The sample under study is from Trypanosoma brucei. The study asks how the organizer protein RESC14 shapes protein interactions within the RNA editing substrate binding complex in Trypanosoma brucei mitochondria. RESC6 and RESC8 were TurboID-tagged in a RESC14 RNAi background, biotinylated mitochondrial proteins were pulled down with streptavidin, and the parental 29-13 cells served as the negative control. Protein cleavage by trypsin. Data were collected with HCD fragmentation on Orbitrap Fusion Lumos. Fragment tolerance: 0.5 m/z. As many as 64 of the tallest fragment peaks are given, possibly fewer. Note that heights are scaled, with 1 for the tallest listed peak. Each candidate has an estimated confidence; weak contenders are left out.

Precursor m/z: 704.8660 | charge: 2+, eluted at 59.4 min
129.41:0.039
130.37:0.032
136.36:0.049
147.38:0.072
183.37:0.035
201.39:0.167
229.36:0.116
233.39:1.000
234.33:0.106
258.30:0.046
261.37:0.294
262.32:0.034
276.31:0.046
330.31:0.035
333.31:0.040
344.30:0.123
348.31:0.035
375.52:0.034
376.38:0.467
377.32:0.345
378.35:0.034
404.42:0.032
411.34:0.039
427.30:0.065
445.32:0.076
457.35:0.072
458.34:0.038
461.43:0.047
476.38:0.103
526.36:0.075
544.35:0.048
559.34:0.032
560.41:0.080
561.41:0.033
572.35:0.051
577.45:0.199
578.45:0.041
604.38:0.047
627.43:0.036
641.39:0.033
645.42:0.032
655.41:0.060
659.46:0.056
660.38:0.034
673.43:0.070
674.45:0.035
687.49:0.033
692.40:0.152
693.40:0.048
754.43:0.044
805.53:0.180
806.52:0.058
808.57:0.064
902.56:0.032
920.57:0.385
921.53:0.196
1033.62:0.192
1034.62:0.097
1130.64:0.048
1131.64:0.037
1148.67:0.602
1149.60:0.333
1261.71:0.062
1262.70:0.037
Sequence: FLDIDLDTVTEK
Reliability: very strong
Other possibilities: -
PTMs: none
Formula: C63H101N13O23
Calculated monoisotopic mass: 1407.7133 Da
Mass error: +2.9 ppm
Bonds covered: 11 of 11
Annotation:
129.41:0.039 = unknown
130.37:0.032 = unknown
136.36:0.049 = unknown
147.38:0.072 = unknown
183.37:0.035 = unknown
201.39:0.167 = unknown
229.36:0.116 = unknown
233.39:1.000 = a2
234.33:0.106 = unknown
258.30:0.046 = y2-18
261.37:0.294 = b2
262.32:0.034 = unknown
276.31:0.046 = y2
330.31:0.035 = unknown
333.31:0.040 = unknown
344.30:0.123 = unknown
348.31:0.035 = a3
375.52:0.034 = unknown
376.38:0.467 = b3
377.32:0.345 = y3
378.35:0.034 = y3 13C
404.42:0.032 = unknown
411.34:0.039 = unknown
427.30:0.065 = unknown
445.32:0.076 = unknown
457.35:0.072 = unknown
458.34:0.038 = unknown
461.43:0.047 = a4
476.38:0.103 = y4
526.36:0.075 = unknown
544.35:0.048 = unknown
559.34:0.032 = y5-18
560.41:0.080 = y5-17
561.41:0.033 = y5-17 13C
572.35:0.051 = unknown
577.45:0.199 = y5
578.45:0.041 = y5 13C
604.38:0.047 = b5
627.43:0.036 = unknown
641.39:0.033 = unknown
645.42:0.032 = unknown
655.41:0.060 = unknown
659.46:0.056 = unknown
660.38:0.034 = unknown
673.43:0.070 = unknown
674.45:0.035 = unknown
687.49:0.033 = unknown
692.40:0.152 = y6
693.40:0.048 = y6 13C
754.43:0.044 = unknown
805.53:0.180 = y7
806.52:0.058 = y7 13C
808.57:0.064 = unknown
902.56:0.032 = y8-18
920.57:0.385 = y8
921.53:0.196 = y8 13C
1033.62:0.192 = y9
1034.62:0.097 = y9 13C
1130.64:0.048 = y10-18
1131.64:0.037 = unknown
1148.67:0.602 = y10
1149.60:0.333 = y10 13C
1261.71:0.062 = y11
1262.70:0.037 = b11